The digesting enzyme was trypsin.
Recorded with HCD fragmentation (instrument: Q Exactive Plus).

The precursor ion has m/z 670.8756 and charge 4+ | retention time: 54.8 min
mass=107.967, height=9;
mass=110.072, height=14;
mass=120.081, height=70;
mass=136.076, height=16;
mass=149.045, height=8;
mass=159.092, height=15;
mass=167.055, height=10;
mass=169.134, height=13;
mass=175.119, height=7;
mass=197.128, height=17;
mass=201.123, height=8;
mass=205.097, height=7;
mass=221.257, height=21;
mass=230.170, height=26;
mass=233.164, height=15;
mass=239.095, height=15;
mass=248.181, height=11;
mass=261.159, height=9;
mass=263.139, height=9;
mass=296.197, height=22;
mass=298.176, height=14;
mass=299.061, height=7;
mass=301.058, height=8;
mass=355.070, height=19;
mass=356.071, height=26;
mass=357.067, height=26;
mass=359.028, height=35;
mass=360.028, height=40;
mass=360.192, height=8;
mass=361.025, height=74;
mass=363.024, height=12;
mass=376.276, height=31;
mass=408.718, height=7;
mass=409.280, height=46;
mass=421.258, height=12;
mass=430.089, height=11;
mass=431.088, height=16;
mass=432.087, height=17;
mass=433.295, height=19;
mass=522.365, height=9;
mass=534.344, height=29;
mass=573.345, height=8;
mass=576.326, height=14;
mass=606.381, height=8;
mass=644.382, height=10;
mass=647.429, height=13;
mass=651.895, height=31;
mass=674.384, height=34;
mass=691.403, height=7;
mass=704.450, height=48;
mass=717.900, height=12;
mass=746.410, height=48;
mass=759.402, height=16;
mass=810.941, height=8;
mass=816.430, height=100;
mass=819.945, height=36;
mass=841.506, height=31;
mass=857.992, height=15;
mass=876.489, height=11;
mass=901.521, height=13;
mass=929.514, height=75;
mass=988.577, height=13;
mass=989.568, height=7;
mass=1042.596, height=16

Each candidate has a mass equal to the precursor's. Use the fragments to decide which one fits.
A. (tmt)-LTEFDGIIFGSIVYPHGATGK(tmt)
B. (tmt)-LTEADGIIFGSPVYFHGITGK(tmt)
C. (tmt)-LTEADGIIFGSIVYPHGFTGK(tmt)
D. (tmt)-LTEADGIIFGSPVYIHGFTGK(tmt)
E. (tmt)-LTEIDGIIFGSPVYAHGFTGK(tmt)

Final answer: B, (tmt)-LTEADGIIFGSPVYFHGITGK(tmt).

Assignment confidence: near certain
Interpreted peaks: immonium H 110.072 | immonium F 120.081 | immonium Y 136.076 | PV-CO internal 169.134 | PV internal 197.128 | FG internal 205.097 | whole tag 230.170 | IF-CO internal 233.164 | IF internal 261.159 | VY internal 263.139 | PVY internal 360.192 | y1 376.276 | y6(2+) 421.258 | y2 433.295 | y3 534.344 | b3 573.345 | y8(2+) 576.326 | b4 644.382 | y4 647.429 | y10(2+) 674.384 | y5 704.450 | y11(2+) 717.900 | y12(2+) 746.410 | b5 759.402 | y13-H2O(2+) 810.941 | b6 816.430 | y13(2+) 819.945 | y6 841.506 | y14(2+) 876.489 | a7 901.521 | b7 929.514 | y7 988.577 | b8 1042.596